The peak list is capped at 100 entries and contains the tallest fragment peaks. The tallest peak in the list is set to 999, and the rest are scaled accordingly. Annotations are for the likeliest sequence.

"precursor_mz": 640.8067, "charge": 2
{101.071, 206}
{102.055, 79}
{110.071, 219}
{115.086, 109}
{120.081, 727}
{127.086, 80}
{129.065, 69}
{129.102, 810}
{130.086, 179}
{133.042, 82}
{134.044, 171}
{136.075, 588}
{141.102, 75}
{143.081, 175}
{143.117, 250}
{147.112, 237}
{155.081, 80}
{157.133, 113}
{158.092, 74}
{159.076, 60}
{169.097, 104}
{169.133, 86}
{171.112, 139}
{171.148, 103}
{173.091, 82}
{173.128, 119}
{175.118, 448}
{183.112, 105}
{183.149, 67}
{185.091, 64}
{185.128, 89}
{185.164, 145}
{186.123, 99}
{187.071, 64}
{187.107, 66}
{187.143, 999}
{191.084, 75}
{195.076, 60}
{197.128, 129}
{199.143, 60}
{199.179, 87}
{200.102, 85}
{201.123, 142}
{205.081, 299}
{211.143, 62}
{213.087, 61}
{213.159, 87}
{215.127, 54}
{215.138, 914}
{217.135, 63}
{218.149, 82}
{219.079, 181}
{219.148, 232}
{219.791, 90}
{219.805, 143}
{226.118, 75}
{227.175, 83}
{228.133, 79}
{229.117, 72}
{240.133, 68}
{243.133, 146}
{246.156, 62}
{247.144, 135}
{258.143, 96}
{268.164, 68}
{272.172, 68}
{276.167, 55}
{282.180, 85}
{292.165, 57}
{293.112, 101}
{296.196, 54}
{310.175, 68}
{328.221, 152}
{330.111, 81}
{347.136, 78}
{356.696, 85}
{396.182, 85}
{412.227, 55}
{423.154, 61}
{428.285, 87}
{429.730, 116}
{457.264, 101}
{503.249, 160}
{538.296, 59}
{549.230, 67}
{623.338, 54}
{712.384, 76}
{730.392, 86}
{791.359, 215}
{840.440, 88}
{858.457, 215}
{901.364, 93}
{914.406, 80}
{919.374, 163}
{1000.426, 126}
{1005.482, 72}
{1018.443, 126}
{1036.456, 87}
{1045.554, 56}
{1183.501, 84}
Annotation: 134.044 y1 +D; 205.081 y2 +A; 423.154 y4 +M[Oxidation]A; 215.138 b2 +TL; 328.221 b3 +L; 457.264 b4 +E; 730.392 b7 +TTA; 858.457 b8 +Q; 1005.482 b9 +M[Oxidation]; 187.071 y2-H2O; 197.128 b2-H2O; 712.384 b7-H2O; 840.440 b8-H2O; 187.143 a2; 347.136 AQM[Oxidation] internal; 101.071 imm(Q); 102.055 imm(E)
Ranking:
- TLLETTAQM[Oxidation]AAD [confident, 99%]
Modifications: oxidation on M9
Precursor error: +1.8 ppm
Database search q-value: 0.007
Measured neutral mass: 1279.599 Da
Peptide ends: one end was not made by the enzyme
Order not shown by the fragments: T1-L2, T5-A7

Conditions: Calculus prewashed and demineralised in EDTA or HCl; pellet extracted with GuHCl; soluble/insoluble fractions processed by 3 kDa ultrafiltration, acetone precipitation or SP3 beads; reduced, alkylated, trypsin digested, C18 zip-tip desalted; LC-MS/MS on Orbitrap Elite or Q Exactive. Peptides were produced with trypsin as the protease.